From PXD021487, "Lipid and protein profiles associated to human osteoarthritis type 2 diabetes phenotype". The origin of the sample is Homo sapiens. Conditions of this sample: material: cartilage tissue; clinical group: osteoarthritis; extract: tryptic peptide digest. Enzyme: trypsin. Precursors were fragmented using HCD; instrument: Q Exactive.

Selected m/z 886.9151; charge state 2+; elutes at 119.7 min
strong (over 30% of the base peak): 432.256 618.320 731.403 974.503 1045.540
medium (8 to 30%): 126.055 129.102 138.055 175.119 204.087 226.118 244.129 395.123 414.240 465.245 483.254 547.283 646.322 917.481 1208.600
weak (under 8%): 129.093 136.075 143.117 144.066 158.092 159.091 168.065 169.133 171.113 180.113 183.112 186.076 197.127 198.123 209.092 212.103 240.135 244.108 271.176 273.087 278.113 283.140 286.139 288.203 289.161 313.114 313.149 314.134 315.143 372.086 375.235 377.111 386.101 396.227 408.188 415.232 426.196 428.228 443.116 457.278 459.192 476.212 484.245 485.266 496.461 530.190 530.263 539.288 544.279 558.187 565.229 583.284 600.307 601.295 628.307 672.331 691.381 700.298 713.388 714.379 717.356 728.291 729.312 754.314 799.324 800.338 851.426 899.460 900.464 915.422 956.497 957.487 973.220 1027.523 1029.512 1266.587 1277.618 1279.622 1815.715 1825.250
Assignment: GLDKC(triox)YAGWLADGSLR
Reliability: medium, 80%
Neutral mass: 1771.816 Da
Peak identities:
* 432.256 = y4
* 974.503 = y9
* 1045.540 = y10
* 731.403 = y7
* 618.320 = y6
* 917.481 = y8
* 547.283 = y5
* 175.119 = y1
* 244.129 = DK internal
* 1208.600 = y11
* 395.123 = DKC(triox) internal
* 143.117 = a2
* 565.229 = b5
* 288.203 = y2
* 601.295 = y6-NH3
* 728.291 = b6
* 700.298 = a6
* 375.235 = y3
* 600.307 = y6-H2O
* 171.113 = b2
* 136.075 = Y immonium
* 396.227 = b4-H2O
* 1027.523 = y10-H2O
* 428.228 = AGWL internal
* 386.101 = C(triox)YA internal
* 799.324 = b7
* 159.091 = W immonium
* 286.139 = b3
* 956.497 = y9-H2O
* 415.232 = y4-NH3
* 158.092 = y1-NH3
* 900.464 = y8-NH3
* 271.176 = y2-NH3
* 713.388 = y7-H2O
* 558.187 = DKC(triox)Y internal
* 315.143 = AGW internal
* 714.379 = y7-NH3
* 244.108 = GW internal